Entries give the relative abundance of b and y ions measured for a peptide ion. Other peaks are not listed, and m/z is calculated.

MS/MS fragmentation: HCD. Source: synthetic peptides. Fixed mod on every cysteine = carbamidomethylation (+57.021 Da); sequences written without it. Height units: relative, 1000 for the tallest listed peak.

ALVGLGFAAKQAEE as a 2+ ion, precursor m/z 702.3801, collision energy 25
```text
	148.0604; 210 "y1"
	185.1284; 520 "b2"
	277.1030; 230 "y2"
	284.1969; 250 "b3"
	341.2183; 460 "b4"
	348.1401; 60 "y3"
	454.3024; 300 "b5"
	476.1987; 80 "y4"
	511.3239; 150 "b6"
	528.8137; 200 "b11²⁺"
	564.3322; 190 "b12²⁺"
	604.2937; 290 "y5"
	610.3195; 270 "y12²⁺"
	628.8535; 210 "b13²⁺"
	666.8615; 60 "y13²⁺"
	675.3308; 330 "y6"
	729.4294; 130 "b8"
	746.3679; 440 "y7"
	800.4665; 120 "b9"
	893.4363; 320 "y8"
	928.5615; 100 "b10"
	950.4578; 1000 "y9"
	1056.6200; 150 "b11"
	1063.5419; 150 "y10"
	1120.5634; 650 "y11"
	1127.6571; 320 "b12"
	1219.6317; 130 "y12"
	1256.6997; 110 "b13"
```

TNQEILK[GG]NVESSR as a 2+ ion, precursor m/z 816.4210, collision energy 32
```text
	175.1190; 70 "y1"
	216.0979; 190 "b2"
	262.1510; 70 "y2"
	344.1565; 190 "b3"
	349.1830; 250 "y3"
	467.2411; 40 "y7²⁺"
	473.1991; 360 "b4"
	478.2256; 250 "y4"
	523.7831; 30 "y8²⁺"
	577.2940; 150 "y5"
	580.3251; 30 "y9²⁺"
	586.2831; 120 "b5"
	642.3331; 30 "b10²⁺"
	691.3369; 720 "y6"
	699.3672; 60 "b6"
	708.8757; 40 "y11²⁺"
	765.8972; 20 "y12²⁺"
	933.4749; 750 "y7"
	941.5051; 30 "b7"
	1046.5588; 1000 "y8"
	1159.6429; 620 "y9"
	1288.6855; 450 "y10"
	1416.7441; 120 "y11"
```

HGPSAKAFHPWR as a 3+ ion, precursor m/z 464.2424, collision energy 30
```text
	175.1190; 256 "y1"
	195.0876; 533 "b2"
	229.6292; 11 "y3²⁺"
	298.1586; 156 "y4²⁺"
	325.1745; 33 "b7²⁺"
	361.1983; 22 "y2"
	371.6928; 44 "y5²⁺"
	407.2114; 56 "y6²⁺"
	450.2096; 111 "b5"
	458.2510; 1000 "y3"
	467.2381; 244 "b9²⁺"
	471.2589; 33 "y7²⁺"
	506.7774; 22 "y8²⁺"
	550.2934; 22 "y9²⁺"
	578.3045; 67 "b6"
	595.3099; 278 "y4"
	598.8198; 256 "y10²⁺"
	627.3306; 300 "y11²⁺"
	742.3784; 211 "y5"
	796.4100; 167 "b8"
	813.4155; 244 "y6"
	941.5104; 67 "y7"
	1099.5796; 33 "y9"
```

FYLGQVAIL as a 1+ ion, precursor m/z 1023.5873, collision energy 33
```text
	245.1860; 50 "y2"
	311.1390; 1000 "b2"
	424.2231; 260 "b3"
	481.2445; 220 "b4"
	609.3031; 250 "b5"
	708.3715; 150 "b6"
	779.4086; 110 "b7"
	892.4927; 10 "b8"
```

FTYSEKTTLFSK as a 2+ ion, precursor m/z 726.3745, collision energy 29
```text
	147.1128; 280 "y1"
	234.1448; 710 "y2"
	249.1234; 500 "b2"
	381.2133; 320 "y3"
	412.1867; 60 "b3"
	494.2973; 110 "y4"
	499.2187; 60 "b4"
	520.7848; 180 "y9²⁺"
	595.3450; 120 "y5"
	602.3164; 1000 "y10²⁺"
	628.2613; 20 "b5"
	652.8403; 680 "y11²⁺"
	696.3926; 340 "y6"
	756.3563; 20 "b6"
	824.4876; 340 "y7"
	857.4039; 70 "b7"
	953.5302; 280 "y8"
	958.4517; 50 "b8"
	1040.5623; 630 "y9"
	1071.5356; 120 "b9"
	1203.6256; 480 "y10"
	1218.6041; 90 "b10"
	1304.6732; 70 "y11"
	1305.6361; 60 "b11"
```

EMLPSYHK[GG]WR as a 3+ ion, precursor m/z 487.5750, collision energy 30
```text
	175.1190; 30 "y1"
	261.0904; 50 "b2"
	361.1983; 60 "y2"
	370.7012; 80 "y4²⁺"
	452.2328; 80 "y5²⁺"
	495.7488; 190 "y6²⁺"
	544.2752; 1000 "y7²⁺"
	600.8173; 140 "y8²⁺"
	603.3362; 110 "y3"
	740.3951; 110 "y4"
	903.4584; 50 "y5"
	990.4904; 70 "y6"
	1087.5432; 10 "y7"
```

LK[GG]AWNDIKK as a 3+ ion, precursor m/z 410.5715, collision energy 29
```text
	147.1128; 490 "y1"
	178.6183; 30 "b2²⁺"
	194.6496; 460 "y3²⁺"
	252.1630; 70 "y4²⁺"
	275.2078; 760 "y2"
	307.1765; 40 "b4²⁺"
	309.1845; 70 "y5²⁺"
	356.2292; 190 "b2"
	388.2918; 570 "y3"
	402.2242; 130 "y6²⁺"
	427.2664; 260 "b3"
	437.7427; 640 "y7²⁺"
	503.3188; 680 "y4"
	542.3009; 50 "b8²⁺"
	558.8116; 280 "y8²⁺"
	613.3456; 130 "b4"
	617.3617; 1000 "y5"
	803.4410; 490 "y6"
	842.4155; 140 "b6"
	874.4781; 620 "y7"
```